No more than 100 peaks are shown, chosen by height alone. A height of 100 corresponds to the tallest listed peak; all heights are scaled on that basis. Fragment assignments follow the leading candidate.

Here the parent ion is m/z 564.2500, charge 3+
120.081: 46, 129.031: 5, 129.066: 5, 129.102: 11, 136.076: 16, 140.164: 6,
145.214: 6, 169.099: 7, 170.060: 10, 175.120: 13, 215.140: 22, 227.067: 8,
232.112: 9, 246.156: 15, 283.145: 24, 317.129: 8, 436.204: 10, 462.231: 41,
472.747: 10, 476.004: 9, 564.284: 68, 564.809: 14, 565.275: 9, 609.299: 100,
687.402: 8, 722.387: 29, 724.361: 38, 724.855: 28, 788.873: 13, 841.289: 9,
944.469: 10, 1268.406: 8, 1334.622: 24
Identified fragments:
120.081 → imm F
136.076 → imm Y
175.120 → y1+
246.156 → y2+
283.145 → a2+
462.231 → y4+
609.299 → y5+
722.387 → y6+
841.289 → b7+
What it could be:
1) FYDGDQDQLFSEAR (prob. 90%)
Calculated monoisotopic mass: 1689.7271 Da
Intensity explained: 46%
Bond coverage: 6 of 13
Order not fixed by the main ion series: F1-D7, S11-E12

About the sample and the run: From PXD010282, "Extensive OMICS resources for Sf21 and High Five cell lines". The study covers Spodoptera frugiperda and Trichoplusia ni. The sample: strain: High Five; material: cells; extract: tryptic peptides, high pH reversed-phase prefractionated; method: MaxQuant Andromeda peak list, HCD FTMS. The digesting enzyme was trypsin. Note that fragments of known charge are reported as if singly charged.